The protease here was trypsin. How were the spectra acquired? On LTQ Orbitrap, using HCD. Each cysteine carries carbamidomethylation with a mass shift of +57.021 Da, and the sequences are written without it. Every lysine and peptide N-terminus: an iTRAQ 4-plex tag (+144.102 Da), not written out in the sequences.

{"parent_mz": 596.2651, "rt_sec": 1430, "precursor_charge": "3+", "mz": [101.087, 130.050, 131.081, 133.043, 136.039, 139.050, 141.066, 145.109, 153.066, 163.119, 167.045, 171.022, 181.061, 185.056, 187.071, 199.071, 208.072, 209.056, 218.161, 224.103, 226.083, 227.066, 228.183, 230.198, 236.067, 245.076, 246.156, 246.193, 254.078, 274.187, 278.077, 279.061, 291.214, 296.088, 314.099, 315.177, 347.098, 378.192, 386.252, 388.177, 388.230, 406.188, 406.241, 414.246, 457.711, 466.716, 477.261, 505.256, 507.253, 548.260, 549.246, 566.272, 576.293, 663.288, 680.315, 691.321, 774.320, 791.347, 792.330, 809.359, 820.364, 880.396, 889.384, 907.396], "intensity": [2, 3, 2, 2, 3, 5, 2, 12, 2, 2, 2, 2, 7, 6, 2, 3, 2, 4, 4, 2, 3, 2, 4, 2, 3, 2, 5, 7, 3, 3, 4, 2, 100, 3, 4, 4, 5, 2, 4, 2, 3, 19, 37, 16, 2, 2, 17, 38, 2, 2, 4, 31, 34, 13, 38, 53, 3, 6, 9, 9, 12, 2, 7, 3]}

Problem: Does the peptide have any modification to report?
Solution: None to report.

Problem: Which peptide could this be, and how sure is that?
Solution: TCVADESAENCDK (99%)

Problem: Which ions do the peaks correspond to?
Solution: 133.043 -> immonium C(cam); 145.109 -> whole tag; 187.071 -> internal-AD; 218.161 -> a1; 227.066 -> internal-DE-H2O; 245.076 -> internal-DE; 246.156 -> b1; 274.187 -> y1-NH3; 291.214 -> y1; 378.192 -> a2; 388.177 -> b2-H2O; 388.230 -> y2-H2O; 406.188 -> b2; 406.241 -> y2; 477.261 -> a3; 505.256 -> b3; 548.260 -> y3-H2O; 549.246 -> y3-NH3; 566.272 -> y3; 576.293 -> b4; 663.288 -> y4-NH3; 680.315 -> y4; 691.321 -> b5; 791.347 -> y5-H2O; 792.330 -> y5-NH3; 809.359 -> y5; 820.364 -> b6; 880.396 -> y6; 889.384 -> b7-H2O; 907.396 -> b7

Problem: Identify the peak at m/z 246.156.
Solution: The ion b1 gives the peak at m/z 246.156; it corresponds to the first residue (T), charge 1+.

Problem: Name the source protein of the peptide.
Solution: Albumin (ALB, P02768), residues 76 to 88.

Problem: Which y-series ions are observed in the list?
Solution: y1, y2, y3, y4, y5 and y6.

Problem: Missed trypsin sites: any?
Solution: None present.